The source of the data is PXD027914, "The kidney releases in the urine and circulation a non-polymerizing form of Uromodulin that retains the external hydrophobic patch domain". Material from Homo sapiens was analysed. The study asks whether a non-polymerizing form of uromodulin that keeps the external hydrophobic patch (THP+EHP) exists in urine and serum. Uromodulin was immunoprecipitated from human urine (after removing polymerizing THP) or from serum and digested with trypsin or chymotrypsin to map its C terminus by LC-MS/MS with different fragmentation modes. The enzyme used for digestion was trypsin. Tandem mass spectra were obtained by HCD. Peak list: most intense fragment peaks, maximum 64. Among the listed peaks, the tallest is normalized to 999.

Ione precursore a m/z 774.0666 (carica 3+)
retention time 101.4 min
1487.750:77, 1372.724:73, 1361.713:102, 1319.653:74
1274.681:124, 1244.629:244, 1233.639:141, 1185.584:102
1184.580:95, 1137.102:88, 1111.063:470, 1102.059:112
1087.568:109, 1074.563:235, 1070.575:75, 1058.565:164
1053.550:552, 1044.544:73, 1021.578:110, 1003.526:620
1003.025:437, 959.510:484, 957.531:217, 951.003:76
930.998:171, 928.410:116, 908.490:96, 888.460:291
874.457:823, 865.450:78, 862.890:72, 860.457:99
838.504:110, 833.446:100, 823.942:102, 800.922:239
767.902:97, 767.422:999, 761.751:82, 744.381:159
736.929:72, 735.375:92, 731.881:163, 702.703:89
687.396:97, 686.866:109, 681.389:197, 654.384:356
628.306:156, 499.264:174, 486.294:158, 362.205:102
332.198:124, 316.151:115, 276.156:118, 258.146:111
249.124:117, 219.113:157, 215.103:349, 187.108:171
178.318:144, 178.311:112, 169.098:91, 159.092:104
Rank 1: VDTSGIFLDKGEGLIFEHNTK [confident]
PTMs: none; Elemental formula: C104H162N26O34; Precursor mass error: +1.4 ppm; Source protein: Amino acid transporter heavy chain SLC3A1 (SLC3A1, Q07837); Organism: Homo sapiens; Residues whose order the peaks leave open: G11-E12, I15-F16, N19-K21
Peaks accounted for: 874.457 y15^2, 1003.526 y18^2 isotope, 1053.550 y19^2, 959.510 y17^2, 1111.063 y20^2, 1003.025 y18^2, 215.103 b2, 888.460 y7, 1244.629 y11, 800.922 y14^2, 499.264 y4, 930.998 y16^2, 187.108 a2, 1058.565 y9, 744.381 y13^2, 628.306 y5, 316.151 b3, 1102.059 y20-H2O^2, 258.146 internal-SGI, 686.866 y12^2, 362.205 y3, 833.446 b8, 735.375 y13-H2O^2, 702.703 y19^3, 865.450 y15-H2O^2, 1487.750 y13, 951.003 y17-NH3^2, 1319.653 b13, 1044.544 y19-H2O^2, 1372.724 y12